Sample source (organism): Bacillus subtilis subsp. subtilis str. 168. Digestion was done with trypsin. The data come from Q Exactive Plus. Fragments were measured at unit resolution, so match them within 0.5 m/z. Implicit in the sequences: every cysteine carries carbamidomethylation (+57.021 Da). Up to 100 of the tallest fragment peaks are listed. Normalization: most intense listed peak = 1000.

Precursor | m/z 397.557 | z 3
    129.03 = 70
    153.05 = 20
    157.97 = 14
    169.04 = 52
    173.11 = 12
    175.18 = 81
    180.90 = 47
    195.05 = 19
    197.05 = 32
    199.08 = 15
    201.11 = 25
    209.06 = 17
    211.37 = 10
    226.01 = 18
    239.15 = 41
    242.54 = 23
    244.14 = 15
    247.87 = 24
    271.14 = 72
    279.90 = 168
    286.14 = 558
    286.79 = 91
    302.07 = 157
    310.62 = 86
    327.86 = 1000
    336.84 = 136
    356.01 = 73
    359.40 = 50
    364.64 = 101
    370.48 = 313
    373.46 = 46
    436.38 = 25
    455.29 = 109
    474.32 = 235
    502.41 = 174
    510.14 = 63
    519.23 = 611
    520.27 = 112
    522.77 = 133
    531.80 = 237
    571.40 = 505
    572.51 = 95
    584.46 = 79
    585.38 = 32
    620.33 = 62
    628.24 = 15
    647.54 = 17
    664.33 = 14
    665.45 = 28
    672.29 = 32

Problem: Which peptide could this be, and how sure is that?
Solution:
#1 KM(+15.99)DKTPVTVR, 99%

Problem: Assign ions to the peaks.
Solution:
  175.18 y1
  286.14 y5^2+
  310.62 b5^2+
  327.86 y6-18^2+
  336.84 y6^2+
  359.40 b6^2+
  474.32 y4
  519.23 b4
  520.27 b4 13C
  522.77 y9-18^2+
  531.80 y9^2+
  571.40 y5
  572.51 y5 13C
  620.33 b5
  672.29 y6

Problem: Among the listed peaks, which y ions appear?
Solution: y1, y4, y5, y6 and y9.

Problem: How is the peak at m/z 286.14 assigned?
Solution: The signal at m/z 286.14 corresponds to y5^2+, namely the last 5 residues (PVTVR), charge 2+.

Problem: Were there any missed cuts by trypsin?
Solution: 2, after K1 and K4.